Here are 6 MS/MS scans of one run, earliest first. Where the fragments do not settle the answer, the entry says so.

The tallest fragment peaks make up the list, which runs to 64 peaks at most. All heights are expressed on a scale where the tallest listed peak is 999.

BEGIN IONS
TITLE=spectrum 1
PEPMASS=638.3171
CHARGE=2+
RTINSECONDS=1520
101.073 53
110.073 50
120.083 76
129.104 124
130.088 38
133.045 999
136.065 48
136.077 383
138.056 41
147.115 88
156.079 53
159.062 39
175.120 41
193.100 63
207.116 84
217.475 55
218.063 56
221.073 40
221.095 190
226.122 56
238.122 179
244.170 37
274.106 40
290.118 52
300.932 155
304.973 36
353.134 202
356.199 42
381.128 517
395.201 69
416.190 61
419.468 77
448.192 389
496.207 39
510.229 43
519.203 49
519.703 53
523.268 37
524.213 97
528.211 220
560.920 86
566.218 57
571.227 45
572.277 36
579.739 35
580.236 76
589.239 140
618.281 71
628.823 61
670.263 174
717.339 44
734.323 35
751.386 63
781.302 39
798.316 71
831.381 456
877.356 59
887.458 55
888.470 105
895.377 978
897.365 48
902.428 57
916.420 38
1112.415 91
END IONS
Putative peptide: no reliable match

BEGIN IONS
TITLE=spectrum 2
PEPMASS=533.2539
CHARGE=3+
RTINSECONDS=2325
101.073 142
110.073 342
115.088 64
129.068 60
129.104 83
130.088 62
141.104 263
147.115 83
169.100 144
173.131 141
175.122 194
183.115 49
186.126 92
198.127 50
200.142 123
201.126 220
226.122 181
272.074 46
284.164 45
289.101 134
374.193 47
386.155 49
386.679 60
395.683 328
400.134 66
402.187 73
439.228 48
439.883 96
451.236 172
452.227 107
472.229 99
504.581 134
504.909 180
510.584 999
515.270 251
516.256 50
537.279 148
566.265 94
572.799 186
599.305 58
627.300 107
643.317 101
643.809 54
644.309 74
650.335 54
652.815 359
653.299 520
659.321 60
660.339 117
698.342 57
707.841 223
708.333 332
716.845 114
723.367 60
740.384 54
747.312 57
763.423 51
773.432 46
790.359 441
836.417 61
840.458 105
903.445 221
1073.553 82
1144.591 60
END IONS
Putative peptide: no peptide assigned

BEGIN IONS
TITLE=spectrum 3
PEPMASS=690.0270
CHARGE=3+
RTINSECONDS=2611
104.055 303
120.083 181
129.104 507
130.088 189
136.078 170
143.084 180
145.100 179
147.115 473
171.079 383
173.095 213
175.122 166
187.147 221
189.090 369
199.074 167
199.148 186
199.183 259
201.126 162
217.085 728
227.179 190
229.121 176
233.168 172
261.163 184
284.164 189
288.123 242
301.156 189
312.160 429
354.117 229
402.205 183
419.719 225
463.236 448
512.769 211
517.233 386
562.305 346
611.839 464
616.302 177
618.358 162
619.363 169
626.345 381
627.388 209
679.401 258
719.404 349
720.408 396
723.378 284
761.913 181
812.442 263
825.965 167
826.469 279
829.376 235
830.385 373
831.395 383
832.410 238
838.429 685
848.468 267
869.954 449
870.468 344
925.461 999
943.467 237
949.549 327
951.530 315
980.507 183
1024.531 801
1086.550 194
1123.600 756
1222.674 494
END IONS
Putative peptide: not identified

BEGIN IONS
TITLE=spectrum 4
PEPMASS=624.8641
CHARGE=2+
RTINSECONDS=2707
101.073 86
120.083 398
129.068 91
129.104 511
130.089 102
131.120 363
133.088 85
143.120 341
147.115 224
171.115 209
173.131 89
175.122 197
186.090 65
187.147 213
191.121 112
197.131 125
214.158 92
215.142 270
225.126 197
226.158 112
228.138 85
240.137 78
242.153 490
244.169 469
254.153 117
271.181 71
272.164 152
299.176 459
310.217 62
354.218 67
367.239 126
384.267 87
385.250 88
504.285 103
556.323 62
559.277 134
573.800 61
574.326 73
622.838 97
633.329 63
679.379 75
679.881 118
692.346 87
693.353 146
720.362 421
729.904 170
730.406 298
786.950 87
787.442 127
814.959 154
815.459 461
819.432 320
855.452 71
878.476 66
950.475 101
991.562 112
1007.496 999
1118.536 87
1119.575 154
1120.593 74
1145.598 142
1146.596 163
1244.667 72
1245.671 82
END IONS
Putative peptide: KEGVLAFLM[Oxidation]PK
Confidence in the match: 0.70
Alternatives: something unlisted, 0.30
Matched peaks:
120.08	imm F
130.09	y1-NH3
147.12	y1
240.14	b2-H2O
244.17	y2
504.29	y4
991.56	y9
1120.59	y10

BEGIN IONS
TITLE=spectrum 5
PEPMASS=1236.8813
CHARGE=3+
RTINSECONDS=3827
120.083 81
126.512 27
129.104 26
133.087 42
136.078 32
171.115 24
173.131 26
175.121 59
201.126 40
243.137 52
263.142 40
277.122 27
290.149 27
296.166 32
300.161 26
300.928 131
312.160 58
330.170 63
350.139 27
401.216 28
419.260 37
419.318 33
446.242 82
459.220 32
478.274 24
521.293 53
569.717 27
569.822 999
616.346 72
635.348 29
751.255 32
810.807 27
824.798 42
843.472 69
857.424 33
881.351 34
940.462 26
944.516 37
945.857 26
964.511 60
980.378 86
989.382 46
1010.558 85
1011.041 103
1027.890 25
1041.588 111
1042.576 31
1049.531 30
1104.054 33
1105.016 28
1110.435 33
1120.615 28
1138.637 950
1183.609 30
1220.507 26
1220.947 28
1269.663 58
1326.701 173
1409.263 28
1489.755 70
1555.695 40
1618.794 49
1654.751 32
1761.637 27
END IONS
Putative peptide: EEGNDEAHEMDEDFLESLEYGMPPTGGLGIGVDR
Confidence in the match: 0.90
Alternatives: nothing close
Stretches of unproven order: E1-D13, G26-L28, G29-I30, G31-V32
Matched peaks:
120.08	imm F
136.08	imm Y
171.12	internal GL
173.13	internal SL-CO
175.12	y1
201.13	internal SL
243.14	internal LE
290.15	y2
300.16	y6-NH3++
312.16	internal LES-H2O
330.17	internal LES
350.14	internal EYG
446.24	y4
521.29	y11++
569.82	y12++
616.35	y6
635.35	y13++
751.26	b13++
824.80	b14++
843.47	y9
857.42	y17-H2O++
881.35	b15++
944.52	y10
945.86	b16++
980.38	b17-H2O++
989.38	b17++
1041.59	y11
1110.44	b19++
1120.62	y12-H2O
1138.64	y12
1220.51	b21++
1269.66	y13
1326.70	y14
1489.76	y15
1618.79	y16
1761.64	b15

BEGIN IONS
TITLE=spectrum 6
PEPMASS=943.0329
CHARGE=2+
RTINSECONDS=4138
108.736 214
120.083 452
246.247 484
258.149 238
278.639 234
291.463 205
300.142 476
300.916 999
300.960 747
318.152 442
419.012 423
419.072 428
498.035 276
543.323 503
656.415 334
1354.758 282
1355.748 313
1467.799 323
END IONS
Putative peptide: no peptide assigned

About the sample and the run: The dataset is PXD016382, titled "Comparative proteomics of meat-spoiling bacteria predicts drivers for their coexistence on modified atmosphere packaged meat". Sample details: material: bacterial cells; medium: meat simulation medium; time: exponential growth phase. The proteins underwent trypsin digestion. The instrument was Q Exactive HF-X, and the fragmentation method was HCD.